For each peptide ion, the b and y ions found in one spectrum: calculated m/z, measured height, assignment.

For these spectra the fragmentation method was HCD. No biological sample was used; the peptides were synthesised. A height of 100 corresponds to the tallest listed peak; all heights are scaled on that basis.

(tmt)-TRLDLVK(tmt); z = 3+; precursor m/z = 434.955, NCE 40
Peak: 244.163 / 28 b2++
Peak: 300.705 / 3 b3++
Peak: 331.218 / 6 b1
Peak: 358.219 / 100 b4++
Peak: 376.276 / 70 y1
Peak: 414.761 / 7 b5++
Peak: 464.295 / 4 b6++
Peak: 475.344 / 38 y2
Peak: 486.824 / 1 y6++
Peak: 487.319 / 4 b2
Peak: 588.428 / 25 y3
Peak: 600.403 / 2 b3
Peak: 703.455 / 7 y4
Peak: 715.430 / 12 b4
Peak: 816.539 / 4 y5
Peak: 828.514 / 5 b5
Peak: 927.582 / 2 b6

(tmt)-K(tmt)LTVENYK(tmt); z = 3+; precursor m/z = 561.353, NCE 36
Peak: 294.218 / 22 b1++
Peak: 350.760 / 25 b2++
Peak: 376.276 / 100 y1
Peak: 401.284 / 83 b3++
Peak: 450.818 / 29 b4++
Peak: 515.339 / 62 b5++
Peak: 539.339 / 75 y2
Peak: 548.316 / 5 y7++
Peak: 572.361 / 40 b6++
Peak: 587.428 / 8 b1
Peak: 653.382 / 42 y3
Peak: 653.892 / 12 b7++
Peak: 700.512 / 4 b2
Peak: 782.425 / 44 y4
Peak: 801.560 / 9 b3
Peak: 881.493 / 30 y5
Peak: 900.628 / 8 b4
Peak: 982.541 / 23 y6
Peak: 1029.671 / 9 b5
Peak: 1095.625 / 15 y7
Peak: 1143.714 / 12 b6
Peak: 1306.777 / 4 b7

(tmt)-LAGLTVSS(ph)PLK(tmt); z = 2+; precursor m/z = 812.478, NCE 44
Peak: 343.254 / 67 b1
Peak: 376.276 / 100 y1
Peak: 414.291 / 39 b2
Peak: 471.313 / 62 b3
Peak: 489.360 / 10 y2
Peak: 584.397 / 41 b4
Peak: 586.413 / 44 y3
Peak: 685.445 / 41 b5
Peak: 784.513 / 11 b6
Peak: 871.545 / 7 b7